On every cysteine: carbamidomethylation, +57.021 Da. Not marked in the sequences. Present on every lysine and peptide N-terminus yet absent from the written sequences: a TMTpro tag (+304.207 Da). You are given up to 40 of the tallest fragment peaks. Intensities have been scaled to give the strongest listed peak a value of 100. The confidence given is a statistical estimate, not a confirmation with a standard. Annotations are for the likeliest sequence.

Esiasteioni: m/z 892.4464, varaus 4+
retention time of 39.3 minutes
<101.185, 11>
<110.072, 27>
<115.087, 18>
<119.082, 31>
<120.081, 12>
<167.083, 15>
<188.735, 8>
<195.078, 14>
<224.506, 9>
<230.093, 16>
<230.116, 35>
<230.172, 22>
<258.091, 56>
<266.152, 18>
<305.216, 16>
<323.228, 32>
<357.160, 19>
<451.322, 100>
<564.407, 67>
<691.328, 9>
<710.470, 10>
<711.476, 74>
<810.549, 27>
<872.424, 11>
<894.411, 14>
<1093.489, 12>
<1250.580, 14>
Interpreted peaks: 451.322 y1, 711.476 y3, 564.407 y2, 258.091 PC internal, 110.072 Imm-H, 810.549 y4, 357.160 PCV internal, 305.216 cleaved tag, 1250.580 b21^2+, 120.081 Imm-F, 872.424 b14^2+
Proposed peptide: TQLGDCSGIGDPTHYGYSTGQPCVFIK 60%
Observed mass: 3565.756 Da

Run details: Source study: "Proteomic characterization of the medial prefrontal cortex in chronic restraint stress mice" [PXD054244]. The sample originates from Mus musculus. The sample: material: medial prefrontal cortex. The protease used was trypsin. The peptides were measured on Orbitrap Fusion Lumos.